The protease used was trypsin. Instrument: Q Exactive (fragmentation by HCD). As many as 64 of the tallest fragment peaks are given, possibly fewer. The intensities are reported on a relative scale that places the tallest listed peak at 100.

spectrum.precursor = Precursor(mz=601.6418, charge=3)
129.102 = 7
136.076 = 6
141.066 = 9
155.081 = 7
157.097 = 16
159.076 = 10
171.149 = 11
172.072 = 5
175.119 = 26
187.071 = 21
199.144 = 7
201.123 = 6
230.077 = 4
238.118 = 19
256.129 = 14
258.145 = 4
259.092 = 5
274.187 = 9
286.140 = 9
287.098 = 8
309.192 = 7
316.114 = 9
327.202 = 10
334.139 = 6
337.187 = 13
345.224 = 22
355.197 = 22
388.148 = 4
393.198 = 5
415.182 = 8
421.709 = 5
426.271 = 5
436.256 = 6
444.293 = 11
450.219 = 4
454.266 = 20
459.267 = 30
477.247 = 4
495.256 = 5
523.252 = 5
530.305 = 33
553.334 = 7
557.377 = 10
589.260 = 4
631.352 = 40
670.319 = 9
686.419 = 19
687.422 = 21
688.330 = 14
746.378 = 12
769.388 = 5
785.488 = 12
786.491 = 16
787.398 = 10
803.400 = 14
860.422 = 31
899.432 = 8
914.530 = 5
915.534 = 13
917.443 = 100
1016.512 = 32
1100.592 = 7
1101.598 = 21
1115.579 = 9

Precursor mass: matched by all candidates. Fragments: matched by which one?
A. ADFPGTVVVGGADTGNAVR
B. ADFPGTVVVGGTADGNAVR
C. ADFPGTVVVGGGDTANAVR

C

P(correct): 99%
Peak labels:
y10 917.443
y6 631.352
y5 530.305
y11 1016.512
y9 860.422
y4 459.267
y1 175.119
y3 345.224
internal-PGTV 355.197
b2 187.071
internal-PGTVV 454.266
internal-PGT-H2O 238.118
internal-VG 157.097
internal-PGT 256.129
y8 803.400
b7 688.330
y7 746.378
internal-VV-CO 171.149
a2 159.076
b8 787.398
b7-H2O 670.319
y12 1115.579
y2 274.187
internal-GGGD 287.098
y10-H2O 899.432
internal-VV 199.144
internal-VG-CO 129.102
internal-PG 155.081
internal-PGTVVV 553.334
b3 334.139
internal-TV 201.123
internal-GGG 172.072
y9-H2O(2+) 421.709
b8-H2O 769.388
y8-H2O(2+) 393.198
internal-GTV 258.145
b6 589.260
y10-H2O(2+) 450.219
internal-GGD 230.077